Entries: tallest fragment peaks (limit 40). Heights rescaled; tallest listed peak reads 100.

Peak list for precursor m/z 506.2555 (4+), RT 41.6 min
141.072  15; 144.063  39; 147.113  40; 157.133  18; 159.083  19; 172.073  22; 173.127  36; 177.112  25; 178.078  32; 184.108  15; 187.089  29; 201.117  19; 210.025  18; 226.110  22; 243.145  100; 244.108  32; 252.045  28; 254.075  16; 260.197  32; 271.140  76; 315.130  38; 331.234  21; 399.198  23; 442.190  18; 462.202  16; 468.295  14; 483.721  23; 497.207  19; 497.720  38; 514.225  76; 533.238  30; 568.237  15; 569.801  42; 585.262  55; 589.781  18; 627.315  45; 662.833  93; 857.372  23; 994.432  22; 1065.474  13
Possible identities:
- [Carbamidomethyl]-NVQDAIADAEQRGEHALK (prob. 85%)
Elemental formula: C83H136N28O31; Calculated mass: 2020.9926 Da; Error: +0.1 ppm; Intensity explained: 54%; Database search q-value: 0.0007; Protein: Keratin, type II cytoskeletal 2 epidermal (KRT2, P35908); Organism: Homo sapiens; Neutral mass: 2020.993 Da; Residues the ladder does not order: A9-E14
Fragment annotation: y1+ (147.11), b1+ (172.07), a2+ (243.15), y2+ (260.20), b2+ (271.14), int QDA (315.13), y3+ (331.23), b3+ (399.20), y4+ (468.30), b4+ (514.23), b5-NH3+ (568.24), y10++ (569.80), b5+ (585.26), y11++ (627.32), y12++ (662.83)

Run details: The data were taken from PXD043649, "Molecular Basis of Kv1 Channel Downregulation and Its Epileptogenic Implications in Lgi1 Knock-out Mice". The sample analysed here came from Mus musculus. Conditions of this sample: extract: anti-Kv1.2 immunoprecipitate (CHAPS-solubilised). enzyme=trypsin. For these measurements the instrument was Q Exactive.